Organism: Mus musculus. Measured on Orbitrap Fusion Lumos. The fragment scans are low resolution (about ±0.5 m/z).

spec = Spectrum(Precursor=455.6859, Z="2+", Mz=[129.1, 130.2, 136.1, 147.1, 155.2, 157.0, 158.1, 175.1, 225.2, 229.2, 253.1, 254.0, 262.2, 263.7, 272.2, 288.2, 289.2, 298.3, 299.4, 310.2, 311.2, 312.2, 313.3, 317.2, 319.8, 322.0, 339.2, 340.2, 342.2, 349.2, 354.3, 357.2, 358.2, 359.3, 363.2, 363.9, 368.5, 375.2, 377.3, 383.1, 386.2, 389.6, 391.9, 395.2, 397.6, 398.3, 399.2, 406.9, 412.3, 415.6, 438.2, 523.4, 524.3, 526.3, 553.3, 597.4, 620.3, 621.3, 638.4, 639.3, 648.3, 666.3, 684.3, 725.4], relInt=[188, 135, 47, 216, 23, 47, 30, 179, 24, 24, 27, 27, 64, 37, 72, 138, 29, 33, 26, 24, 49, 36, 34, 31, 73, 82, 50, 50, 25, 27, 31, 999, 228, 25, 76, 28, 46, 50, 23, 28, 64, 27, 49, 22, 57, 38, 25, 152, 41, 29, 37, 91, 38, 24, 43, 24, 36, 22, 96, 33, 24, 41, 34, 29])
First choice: SSDHS(+79.97)GLK (0.99)
PTMs: phosphorylation on S5
Chemical formula: C33H56N11O17P
Intensity explained: 28%
Cleavages seen: 2 of 7
From protein: Hepatoma-derived growth factor-related protein 2 (Hdgfl2, Q3UMU9)
Location: 149-156
Organism: Mus musculus
Measured neutral mass: 909.357 Da
Identified fragments:
317.2  y3 +GLK
175.1  b2 +SS
129.1  y1-H2O
386.2  y4-H3PO4
523.4  y5-H3PO4
638.4  y6-H3PO4
725.4  y7-H3PO4
157.0  b2-H2O
553.3  b6-H3PO4
666.3  b7-H3PO4
147.1  y1 or a2
406.9  precursor-H3PO4 2+
524.3  y5-H3PO4 M+1
639.3  y6-H3PO4 M+1